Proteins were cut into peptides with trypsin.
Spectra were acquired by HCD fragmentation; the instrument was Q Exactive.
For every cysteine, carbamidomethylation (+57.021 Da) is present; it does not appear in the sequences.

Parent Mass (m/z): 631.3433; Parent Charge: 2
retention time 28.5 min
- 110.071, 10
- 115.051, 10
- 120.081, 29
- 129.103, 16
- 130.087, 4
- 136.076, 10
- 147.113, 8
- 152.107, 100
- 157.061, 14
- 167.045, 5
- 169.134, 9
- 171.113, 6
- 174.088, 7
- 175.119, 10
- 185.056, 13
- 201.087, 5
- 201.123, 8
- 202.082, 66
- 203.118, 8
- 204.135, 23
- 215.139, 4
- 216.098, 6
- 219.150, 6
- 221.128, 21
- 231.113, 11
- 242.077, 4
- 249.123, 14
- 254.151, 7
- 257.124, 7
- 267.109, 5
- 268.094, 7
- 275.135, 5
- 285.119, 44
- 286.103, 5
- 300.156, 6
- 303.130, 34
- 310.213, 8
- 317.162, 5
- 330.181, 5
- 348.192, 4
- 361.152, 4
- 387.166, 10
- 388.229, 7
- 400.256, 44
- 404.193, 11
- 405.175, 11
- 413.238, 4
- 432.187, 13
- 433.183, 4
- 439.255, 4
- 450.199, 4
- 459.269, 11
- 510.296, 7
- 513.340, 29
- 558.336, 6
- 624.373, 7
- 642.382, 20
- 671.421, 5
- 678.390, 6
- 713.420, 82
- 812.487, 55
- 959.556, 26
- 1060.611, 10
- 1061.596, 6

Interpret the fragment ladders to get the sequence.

With a charge of 2+, the precursor at m/z 631.3433 amounts to 1260.672 Da as a neutral molecule.

The y series goes from the C-terminus, and its starting value is water plus a proton (19.018):
y1 147.113: +128.095 = K
y2 204.135: +57.022 = G
y? 400.256: +196.121 = a gap that could be P + V
y? 513.340: +113.084 = L/I
y? 642.382: +129.042 = E
y? 713.420: +71.038 = A
y? 812.487: +99.067 = V
y? 959.556: +147.069 = F
y? 1060.611: +101.055 = T
MH+ minus the last y ion: 201.07 = a gap that could be N + S

b series, N-terminal residue first, counted from a proton (1.007):
b2 202.082: +201.075 = a gap that could be N + S
b3 303.130: +101.048 = T
b4 450.199: +147.069 = F

Result: <201.075>TFVAEL<196.121>GK, incomplete where a mass is shown. Each L may be isoleucine.

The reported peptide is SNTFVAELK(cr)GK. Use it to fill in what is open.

201.075: SN, 201.075 by calculation
196.121: K(cr), 196.121 by calculation
Peptide mass: 1260.671 Da (calculated).

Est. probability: 0.99
Ion assignments: 120.081 (F immonium), 129.103 (y1-H2O+), 130.087 (y1-NH3+), 147.113 (y1+), 171.113 (internal VA), 174.088 (a2+), 185.056 (b2-NH3+), 201.087 (internal AE), 202.082 (b2+), 204.135 (y2+), 216.098 (internal NT), 221.128 (internal TF-CO), 231.113 (internal TF-H2O), 249.123 (internal TF), 254.151 (internal K(cr)G), 275.135 (a3+), 285.119 (b3-H2O+), 286.103 (b3-NH3+), 300.156 (internal VAE), 303.130 (b3+), 310.213 (internal LK(cr)), 330.181 (internal TFV-H2O), 348.192 (internal TFV), 400.256 (y3+), 413.238 (internal VAEL), 432.187 (b4-H2O+), 439.255 (internal ELK(cr)), 450.199 (b4+), 510.296 (internal AELK(cr)), 513.340 (y4+), 624.373 (y5-H2O+), 642.382 (y5+), 713.420 (y6+), 812.487 (y7+), 959.556 (y8+), 1060.611 (y9+)